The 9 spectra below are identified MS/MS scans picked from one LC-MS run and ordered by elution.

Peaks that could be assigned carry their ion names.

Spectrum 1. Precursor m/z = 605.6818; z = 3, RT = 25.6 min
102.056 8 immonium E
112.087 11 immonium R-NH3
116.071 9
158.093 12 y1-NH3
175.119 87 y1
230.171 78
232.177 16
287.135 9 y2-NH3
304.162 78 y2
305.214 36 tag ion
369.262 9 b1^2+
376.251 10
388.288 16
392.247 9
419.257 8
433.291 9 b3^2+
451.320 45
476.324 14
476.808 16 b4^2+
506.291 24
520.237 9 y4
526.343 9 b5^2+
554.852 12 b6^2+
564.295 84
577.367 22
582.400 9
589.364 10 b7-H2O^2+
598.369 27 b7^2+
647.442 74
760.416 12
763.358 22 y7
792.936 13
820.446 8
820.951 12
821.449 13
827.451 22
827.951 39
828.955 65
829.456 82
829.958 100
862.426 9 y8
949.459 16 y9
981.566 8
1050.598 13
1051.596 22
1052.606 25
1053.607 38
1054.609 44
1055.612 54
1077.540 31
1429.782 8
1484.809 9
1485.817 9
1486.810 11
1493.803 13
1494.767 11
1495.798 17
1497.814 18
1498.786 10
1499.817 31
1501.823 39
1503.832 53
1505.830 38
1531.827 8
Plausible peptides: {"(tmtpro)-K(tmtpro)GASVGSVSEER selected as M+1": "confident"}
Formula: C64[13C]14H134N18[15N]4O26; Species: Arabidopsis thaliana

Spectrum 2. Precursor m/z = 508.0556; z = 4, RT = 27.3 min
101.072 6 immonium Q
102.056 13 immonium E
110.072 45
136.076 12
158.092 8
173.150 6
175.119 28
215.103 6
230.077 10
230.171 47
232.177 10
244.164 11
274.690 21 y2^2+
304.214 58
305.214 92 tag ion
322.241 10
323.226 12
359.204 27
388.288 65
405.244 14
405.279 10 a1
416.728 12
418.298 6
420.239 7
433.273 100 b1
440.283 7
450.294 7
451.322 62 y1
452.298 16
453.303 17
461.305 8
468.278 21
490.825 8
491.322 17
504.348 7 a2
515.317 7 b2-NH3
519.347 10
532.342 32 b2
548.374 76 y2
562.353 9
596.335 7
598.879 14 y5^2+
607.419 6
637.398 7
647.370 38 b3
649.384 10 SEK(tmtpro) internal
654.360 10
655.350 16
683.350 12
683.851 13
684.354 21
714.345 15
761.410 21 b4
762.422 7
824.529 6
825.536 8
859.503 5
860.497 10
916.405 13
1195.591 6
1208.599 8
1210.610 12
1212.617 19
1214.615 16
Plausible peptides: {"(tmtpro)-QVDNASEK(tmtpro)PK(tmtpro) selected as M+1": "confident"}
Formula: C70[13C]21H153N17[15N]6O27

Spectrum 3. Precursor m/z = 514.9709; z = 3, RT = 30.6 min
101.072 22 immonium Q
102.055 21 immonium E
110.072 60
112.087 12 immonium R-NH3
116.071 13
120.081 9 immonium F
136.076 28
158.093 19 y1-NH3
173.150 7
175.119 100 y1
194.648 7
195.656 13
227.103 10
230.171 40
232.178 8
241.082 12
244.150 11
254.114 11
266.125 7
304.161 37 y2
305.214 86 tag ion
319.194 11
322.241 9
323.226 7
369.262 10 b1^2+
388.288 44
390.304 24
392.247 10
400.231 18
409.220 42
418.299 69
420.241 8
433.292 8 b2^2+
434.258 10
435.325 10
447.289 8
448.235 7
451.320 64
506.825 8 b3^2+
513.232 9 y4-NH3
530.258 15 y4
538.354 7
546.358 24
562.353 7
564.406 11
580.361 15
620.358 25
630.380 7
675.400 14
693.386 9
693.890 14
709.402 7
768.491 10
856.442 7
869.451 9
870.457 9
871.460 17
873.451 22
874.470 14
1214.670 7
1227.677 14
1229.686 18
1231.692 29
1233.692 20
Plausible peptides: {"(tmtpro)-K(tmtpro)QFPEER selected as M+1": "probable"}
Formula: C57[13C]14H114N14[15N]4O19

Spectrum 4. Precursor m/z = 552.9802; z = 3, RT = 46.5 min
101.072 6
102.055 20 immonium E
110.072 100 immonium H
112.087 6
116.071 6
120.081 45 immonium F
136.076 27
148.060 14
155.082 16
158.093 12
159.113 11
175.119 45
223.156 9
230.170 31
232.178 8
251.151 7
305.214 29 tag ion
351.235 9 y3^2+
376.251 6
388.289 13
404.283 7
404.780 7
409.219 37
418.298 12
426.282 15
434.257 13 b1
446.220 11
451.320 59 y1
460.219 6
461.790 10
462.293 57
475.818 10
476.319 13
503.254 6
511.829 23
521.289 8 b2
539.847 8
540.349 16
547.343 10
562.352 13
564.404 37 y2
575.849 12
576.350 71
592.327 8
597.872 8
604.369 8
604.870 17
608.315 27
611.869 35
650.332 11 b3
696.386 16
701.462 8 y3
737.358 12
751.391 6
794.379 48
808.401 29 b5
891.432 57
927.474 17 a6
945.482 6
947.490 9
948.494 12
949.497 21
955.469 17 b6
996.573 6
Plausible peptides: {"(tmtpro)-ESETGFHLK(tmtpro) selected as M+1": "confident"}
Formula: C62[13C]14H120N14[15N]4O22

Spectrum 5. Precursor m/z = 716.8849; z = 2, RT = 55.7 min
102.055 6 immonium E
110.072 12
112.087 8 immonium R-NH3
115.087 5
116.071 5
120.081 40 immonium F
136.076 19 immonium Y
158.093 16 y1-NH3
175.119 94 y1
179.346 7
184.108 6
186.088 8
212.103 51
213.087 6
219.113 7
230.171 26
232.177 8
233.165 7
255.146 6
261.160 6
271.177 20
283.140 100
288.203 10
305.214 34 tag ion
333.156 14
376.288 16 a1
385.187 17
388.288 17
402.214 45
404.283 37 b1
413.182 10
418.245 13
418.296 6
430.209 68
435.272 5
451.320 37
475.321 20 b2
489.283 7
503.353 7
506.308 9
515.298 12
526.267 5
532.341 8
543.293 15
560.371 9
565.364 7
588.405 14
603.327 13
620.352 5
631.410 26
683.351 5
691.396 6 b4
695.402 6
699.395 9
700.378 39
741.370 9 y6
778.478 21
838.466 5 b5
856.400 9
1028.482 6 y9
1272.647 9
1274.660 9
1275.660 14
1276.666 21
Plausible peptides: {"(tmtpro)-VASEFYNAAR selected as M+1": "confident"}
Formula: C58[13C]7H99N15[15N]2O19

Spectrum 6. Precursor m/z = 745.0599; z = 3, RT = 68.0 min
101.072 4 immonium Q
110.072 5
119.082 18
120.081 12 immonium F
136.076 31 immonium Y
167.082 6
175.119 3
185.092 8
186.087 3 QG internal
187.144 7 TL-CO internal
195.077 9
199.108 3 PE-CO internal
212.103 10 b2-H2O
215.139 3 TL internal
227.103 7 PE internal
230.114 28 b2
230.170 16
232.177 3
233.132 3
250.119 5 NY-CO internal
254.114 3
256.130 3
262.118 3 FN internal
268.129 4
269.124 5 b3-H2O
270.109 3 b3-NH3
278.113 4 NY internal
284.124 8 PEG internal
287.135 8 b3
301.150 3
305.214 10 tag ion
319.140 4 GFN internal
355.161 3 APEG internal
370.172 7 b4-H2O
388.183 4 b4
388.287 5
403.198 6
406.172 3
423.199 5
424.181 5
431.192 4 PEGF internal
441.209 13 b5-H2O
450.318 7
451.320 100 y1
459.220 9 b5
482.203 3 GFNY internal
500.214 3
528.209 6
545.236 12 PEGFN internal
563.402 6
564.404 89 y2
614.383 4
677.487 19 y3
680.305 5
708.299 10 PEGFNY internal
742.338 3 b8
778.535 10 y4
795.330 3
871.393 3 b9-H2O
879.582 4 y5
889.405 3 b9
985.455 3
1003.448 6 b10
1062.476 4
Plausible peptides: {"TQGTAPEGFNYSTTTLLK(tmtpro)": "confident"}
Formula: C93[13C]7H158N22[15N]2O33

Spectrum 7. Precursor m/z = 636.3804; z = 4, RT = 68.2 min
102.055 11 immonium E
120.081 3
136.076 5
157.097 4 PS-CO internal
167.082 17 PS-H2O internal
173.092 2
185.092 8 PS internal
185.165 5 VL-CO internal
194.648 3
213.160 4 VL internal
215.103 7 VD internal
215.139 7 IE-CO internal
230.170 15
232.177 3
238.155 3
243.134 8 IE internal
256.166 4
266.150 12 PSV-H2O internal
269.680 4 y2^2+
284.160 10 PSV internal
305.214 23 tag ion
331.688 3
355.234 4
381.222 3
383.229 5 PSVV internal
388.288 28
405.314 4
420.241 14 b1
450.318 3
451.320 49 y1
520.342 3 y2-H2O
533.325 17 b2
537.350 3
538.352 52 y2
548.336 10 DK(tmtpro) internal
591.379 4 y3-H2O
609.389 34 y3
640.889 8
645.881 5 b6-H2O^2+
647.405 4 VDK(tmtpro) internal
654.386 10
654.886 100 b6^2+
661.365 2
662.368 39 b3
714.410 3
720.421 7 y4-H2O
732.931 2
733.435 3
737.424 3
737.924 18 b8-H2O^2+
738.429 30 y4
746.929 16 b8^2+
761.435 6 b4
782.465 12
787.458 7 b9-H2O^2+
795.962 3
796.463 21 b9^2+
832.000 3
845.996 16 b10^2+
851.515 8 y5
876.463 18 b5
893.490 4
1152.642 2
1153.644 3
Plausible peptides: {"(tmtpro)-DIEVDK(tmtpro)PSVVLEASK(tmtpro) selected as M+1": "confident"}
Formula: C95[13C]21H196N20[15N]6O35

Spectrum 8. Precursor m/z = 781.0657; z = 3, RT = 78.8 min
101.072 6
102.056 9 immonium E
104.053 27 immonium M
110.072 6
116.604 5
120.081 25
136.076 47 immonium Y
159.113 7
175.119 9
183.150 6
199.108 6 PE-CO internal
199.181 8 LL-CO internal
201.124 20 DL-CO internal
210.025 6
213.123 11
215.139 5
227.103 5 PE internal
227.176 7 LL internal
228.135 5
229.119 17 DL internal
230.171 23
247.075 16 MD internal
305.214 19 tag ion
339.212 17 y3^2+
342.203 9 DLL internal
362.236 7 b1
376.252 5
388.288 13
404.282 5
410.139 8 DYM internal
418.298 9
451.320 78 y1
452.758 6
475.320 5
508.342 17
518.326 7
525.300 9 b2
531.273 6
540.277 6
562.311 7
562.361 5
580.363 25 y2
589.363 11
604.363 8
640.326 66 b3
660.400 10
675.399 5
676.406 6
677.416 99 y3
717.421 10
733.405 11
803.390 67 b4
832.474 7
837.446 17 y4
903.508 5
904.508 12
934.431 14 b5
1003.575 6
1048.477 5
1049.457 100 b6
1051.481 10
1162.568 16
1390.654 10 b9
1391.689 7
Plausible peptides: {"(tmtpro)-GYDYMDLLDLC(cam)PEK(tmtpro) selected as M+1": "confident"}
Formula: C92[13C]14H164N18[15N]4O32S2

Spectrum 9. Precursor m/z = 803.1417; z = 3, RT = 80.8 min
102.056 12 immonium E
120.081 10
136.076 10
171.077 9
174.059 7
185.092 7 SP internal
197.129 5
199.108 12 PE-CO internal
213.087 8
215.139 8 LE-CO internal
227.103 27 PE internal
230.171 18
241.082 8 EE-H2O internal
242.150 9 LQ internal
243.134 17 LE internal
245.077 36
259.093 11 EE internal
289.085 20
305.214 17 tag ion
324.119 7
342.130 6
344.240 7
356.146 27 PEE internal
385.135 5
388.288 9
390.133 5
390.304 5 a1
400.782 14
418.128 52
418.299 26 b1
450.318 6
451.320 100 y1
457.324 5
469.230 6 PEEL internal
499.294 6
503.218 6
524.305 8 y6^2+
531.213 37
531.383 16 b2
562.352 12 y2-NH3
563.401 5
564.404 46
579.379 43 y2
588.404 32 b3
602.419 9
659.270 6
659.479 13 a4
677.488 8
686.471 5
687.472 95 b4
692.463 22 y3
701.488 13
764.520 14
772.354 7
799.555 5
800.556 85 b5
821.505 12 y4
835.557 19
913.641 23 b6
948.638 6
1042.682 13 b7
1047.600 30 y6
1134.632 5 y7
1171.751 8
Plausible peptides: {"(tmtpro)-LLGVILEETSPEELQK(tmtpro) selected as M+1": "confident"}
Formula: C96[13C]14H186N20[15N]4O34

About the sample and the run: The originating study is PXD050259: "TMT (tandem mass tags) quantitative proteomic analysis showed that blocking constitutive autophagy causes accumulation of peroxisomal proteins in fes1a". The biological source of the sample is Arabidopsis thaliana. Sample details: material: seedlings; medium: MS solid medium. Protease: trypsin. Instrument: Q Exactive HF (fragmentation by HCD).